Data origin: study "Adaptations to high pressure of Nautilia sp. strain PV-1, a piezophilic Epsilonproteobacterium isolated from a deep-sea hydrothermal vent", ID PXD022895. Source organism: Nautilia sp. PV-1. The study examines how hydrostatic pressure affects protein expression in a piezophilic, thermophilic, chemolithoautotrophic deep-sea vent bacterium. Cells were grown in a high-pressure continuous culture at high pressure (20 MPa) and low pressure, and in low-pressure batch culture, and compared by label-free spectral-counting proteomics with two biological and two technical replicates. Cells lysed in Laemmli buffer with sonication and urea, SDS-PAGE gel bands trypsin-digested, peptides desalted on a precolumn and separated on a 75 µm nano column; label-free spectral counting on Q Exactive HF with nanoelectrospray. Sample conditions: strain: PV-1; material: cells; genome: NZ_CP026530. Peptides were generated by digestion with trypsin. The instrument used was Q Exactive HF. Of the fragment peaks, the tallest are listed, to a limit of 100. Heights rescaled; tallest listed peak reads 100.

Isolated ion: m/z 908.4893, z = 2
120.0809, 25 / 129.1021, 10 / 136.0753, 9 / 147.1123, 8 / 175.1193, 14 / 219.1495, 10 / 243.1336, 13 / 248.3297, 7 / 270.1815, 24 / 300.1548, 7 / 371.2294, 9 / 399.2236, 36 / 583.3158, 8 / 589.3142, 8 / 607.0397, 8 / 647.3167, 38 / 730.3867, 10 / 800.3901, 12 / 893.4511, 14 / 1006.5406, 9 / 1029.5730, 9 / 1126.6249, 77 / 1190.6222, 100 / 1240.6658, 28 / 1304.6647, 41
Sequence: GVIELNPSIVFPM[Oxidation]IDR (confidence 0.99)
Mods: oxidation on M13 | Chemical formula: C82H134N20O24S | Mass error: +2.2 ppm | Matched intensity: 87% | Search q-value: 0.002 | Protein match: Flagellar motor switch protein FliM (fliM, B9L5V1) | Location: 118-133 | Precursor neutral mass: 1814.964 Da
Fragment annotation: y1 = 175.1193, y5 = 647.3167, y7 = 893.4511, y8 = 1006.5406, y10 = 1190.6222, y11 = 1304.6647, b3 = 270.1815, b4 = 399.2236, y5-CH4SO = 583.3158, y6-CH4SO = 730.3867, y9-CH4SO = 1029.5730, y10-CH4SO = 1126.6249, y11-CH4SO = 1240.6658, a2 = 129.1021, a4 = 371.2294, internal IE = 243.1336, immonium F = 120.0809